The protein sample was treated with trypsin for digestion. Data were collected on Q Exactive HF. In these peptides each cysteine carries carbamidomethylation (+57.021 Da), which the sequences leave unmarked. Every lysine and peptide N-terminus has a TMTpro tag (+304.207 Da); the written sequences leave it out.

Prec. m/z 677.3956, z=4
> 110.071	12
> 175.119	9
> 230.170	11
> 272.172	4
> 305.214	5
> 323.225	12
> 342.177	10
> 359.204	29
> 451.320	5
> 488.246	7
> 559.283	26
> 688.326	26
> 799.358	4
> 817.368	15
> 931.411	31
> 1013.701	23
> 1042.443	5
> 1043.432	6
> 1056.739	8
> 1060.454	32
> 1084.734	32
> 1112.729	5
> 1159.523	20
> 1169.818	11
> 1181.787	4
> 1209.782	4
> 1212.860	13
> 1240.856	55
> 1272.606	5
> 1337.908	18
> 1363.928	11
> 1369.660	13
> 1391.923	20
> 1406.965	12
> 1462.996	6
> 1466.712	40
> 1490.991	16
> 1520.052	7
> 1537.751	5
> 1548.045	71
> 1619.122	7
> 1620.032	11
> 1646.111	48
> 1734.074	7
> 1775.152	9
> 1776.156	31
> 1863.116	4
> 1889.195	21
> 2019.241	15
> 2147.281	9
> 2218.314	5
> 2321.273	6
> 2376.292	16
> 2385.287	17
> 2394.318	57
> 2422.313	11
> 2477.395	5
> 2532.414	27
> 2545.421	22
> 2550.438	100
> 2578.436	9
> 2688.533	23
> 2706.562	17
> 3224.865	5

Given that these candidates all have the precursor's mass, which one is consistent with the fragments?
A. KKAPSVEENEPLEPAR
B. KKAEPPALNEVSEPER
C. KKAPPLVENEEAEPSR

Option C, KKAPPLVENEEAEPSR. Matched b and y ions stand at 8 for A, 6 for B and 19 for C.

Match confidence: near certain
Ion assignments: y1 (175.119), y3 (359.204), y4 (488.246), y5 (559.283), y6 (688.326), y7 (817.368), y8 (931.411), y9 (1060.454), y10 (1159.523), y11 (1272.606), y12 (1369.660), y13 (1466.712), y14 (1537.751), b2 (1169.818), b3 (1240.856), b4 (1337.908), b6 (1548.045), b8 (1776.156), b10 (2019.241), y3-NH3 (342.177), y7-H2O (799.358), y9-H2O (1042.443), y9-NH3 (1043.432), a3 (1212.860), a6 (1520.052), parent (2706.562), cleaved tag (305.214)